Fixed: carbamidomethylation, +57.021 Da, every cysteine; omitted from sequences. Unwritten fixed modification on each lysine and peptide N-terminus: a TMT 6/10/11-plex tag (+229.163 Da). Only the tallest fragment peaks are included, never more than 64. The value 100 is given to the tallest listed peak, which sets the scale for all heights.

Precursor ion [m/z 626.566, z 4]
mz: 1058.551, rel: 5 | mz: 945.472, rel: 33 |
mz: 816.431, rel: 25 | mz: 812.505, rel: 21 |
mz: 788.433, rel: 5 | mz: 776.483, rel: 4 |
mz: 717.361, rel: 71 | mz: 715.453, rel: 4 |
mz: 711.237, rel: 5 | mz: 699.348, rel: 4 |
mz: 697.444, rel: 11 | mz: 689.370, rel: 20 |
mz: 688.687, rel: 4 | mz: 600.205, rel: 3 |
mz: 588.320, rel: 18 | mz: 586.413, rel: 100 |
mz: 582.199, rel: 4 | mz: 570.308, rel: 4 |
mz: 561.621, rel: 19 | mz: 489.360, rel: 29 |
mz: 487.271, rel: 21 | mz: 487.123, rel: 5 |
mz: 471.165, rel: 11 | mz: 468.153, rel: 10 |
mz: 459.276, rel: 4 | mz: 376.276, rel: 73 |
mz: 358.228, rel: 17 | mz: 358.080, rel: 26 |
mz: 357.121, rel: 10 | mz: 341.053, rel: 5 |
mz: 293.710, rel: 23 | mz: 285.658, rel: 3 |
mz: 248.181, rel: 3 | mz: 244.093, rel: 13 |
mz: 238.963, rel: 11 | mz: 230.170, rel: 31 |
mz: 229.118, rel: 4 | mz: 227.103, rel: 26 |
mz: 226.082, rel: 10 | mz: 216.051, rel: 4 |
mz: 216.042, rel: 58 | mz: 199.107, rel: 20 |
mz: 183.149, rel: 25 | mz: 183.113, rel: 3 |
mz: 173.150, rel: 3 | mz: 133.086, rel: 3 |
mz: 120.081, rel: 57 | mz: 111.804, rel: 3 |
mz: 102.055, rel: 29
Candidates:
#1 QETEVELY(+79.97)NEFPEPIK (confidence 99%)
PTMs: phosphorylation on Y8
Formula: C105[13C]8H174N21[15N]2O38P
Theoretical neutral mass: 2502.2337 Da
Explained intensity: 88%
Backbone bonds with an ion: 12 of 15
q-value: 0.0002
Taxon: Homo sapiens
Fragment assignments:
imm(E): 102.06
imm(F): 120.08
int. PE-CO: 199.11
imm(Y(ph)): 216.04
int. NE-H2O: 226.08
int. PE: 227.10
int. EV: 229.12
cleaved tag: 230.17
int. NE: 244.09
y3++: 293.71
int. LY(+79.97): 357.12
int. Y(+79.97)N: 358.08
b1+: 358.23
y1+: 376.28
a2+: 459.28
int. LY(+79.97)N: 471.17
int. Y(+79.97)NE: 487.12
b2+: 487.27
y2+: 489.36
b3-H2O+: 570.31
y3+: 586.41
b3+: 588.32
int. ELY(+79.97)N: 600.21
a4+: 689.37
y4-H2O+: 697.44
b4-H2O+: 699.35
y4+: 715.45
b4+: 717.36
a5+: 788.43
y5+: 812.51
b5+: 816.43
b6+: 945.47
b7+: 1058.55

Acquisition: The specimen is from Homo sapiens. The study examines tyrosine kinase signaling networks downstream of HER2 inhibition in HER2-positive breast cancer cells, using a HER2-targeting DARPin, to look for a common adaptive response program. Phosphotyrosine peptides were enriched and quantified label-free by LC-MS. Recorded for this sample: material: epithelial cells; health: HER2-positive breast cancer; extract: phosphotyrosine immunoprecipitation and IMAC phosphopeptide enrichment. The protease here was trypsin. Acquisition details: instrument Q Exactive, fragmentation HCD.